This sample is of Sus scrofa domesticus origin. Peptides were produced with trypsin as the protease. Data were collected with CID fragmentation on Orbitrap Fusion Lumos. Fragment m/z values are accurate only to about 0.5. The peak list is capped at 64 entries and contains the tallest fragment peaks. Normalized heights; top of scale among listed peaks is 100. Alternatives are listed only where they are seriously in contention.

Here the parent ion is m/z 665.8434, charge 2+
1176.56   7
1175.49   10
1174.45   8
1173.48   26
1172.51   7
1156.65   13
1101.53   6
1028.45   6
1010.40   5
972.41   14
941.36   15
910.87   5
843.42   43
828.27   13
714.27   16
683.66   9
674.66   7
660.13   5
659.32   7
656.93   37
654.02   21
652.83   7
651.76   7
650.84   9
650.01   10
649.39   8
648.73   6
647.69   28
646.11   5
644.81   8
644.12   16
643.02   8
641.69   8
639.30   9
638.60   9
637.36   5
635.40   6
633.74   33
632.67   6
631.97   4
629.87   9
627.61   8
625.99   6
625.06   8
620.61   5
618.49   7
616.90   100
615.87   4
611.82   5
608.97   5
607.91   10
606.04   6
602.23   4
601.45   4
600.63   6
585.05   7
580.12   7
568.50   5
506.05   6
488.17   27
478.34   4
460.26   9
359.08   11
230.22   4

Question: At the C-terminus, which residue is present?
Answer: R = arginine.

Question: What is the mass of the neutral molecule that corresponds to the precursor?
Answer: Applying (m/z − 1.00728) × 2 yields 1329.672 Da.

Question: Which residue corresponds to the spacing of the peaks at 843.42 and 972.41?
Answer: Gap 128.99: glutamate (E), residue mass 129.04.

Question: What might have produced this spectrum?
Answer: {"(+229.16)-EEPENISQR": 0.99}

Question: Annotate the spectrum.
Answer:
359.08  b1
460.26  a2
488.17  b2
656.93  precursor-H2O²⁺
714.27  b4
828.27  b5
843.42  y7
941.36  b6
972.41  y8
1010.40  b7-H2O
1028.45  b7

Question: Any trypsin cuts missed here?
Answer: Missed sites: 0.

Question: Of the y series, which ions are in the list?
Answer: y7 and y8.

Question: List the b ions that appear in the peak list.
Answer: b1, b2, b4, b5, b6 and b7.

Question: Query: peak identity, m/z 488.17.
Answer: The m/z 488.17 peak is b2, meaning the first 2 residues (EE), charge 1+.